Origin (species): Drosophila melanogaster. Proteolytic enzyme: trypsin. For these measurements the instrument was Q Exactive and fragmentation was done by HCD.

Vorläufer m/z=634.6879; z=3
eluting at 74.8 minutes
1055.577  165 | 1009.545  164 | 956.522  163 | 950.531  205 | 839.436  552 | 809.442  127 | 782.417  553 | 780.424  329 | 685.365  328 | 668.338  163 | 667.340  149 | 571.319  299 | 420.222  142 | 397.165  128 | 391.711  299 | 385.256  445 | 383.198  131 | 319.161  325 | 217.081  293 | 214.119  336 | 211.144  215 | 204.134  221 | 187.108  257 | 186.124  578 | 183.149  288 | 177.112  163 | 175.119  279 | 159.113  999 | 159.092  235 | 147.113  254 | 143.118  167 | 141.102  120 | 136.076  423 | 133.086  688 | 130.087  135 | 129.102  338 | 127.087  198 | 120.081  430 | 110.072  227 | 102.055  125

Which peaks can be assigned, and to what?
175.12 = y1+, 385.26 = y3+, 571.32 = y5+, 685.37 = y6+, 782.42 = y7+, 391.71 = y7++, 839.44 = y8+, 420.22 = y8++, 1009.55 = y10+, 211.14 = b2+, 780.42 = b9+, 950.53 = b11+, 668.34 = y6-NH3+, 383.20 = y7-NH3++, 183.15 = a2+, 214.12 = internal GGV, 102.06 = imm. E

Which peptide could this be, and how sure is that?
1. LPEGLGGVGIGLGPNGEPLR	high

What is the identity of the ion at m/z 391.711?
The peak at m/z 391.711 belongs to y7++, i.e. the last 7 residues (PNGEPLR), charge 2+.

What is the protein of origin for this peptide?
FI21236p1 (rump, Q9VHC7), residues 318 to 337.

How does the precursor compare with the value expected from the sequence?
The calculated value is m/z 634.6863, and the resulting error is +2.5 ppm.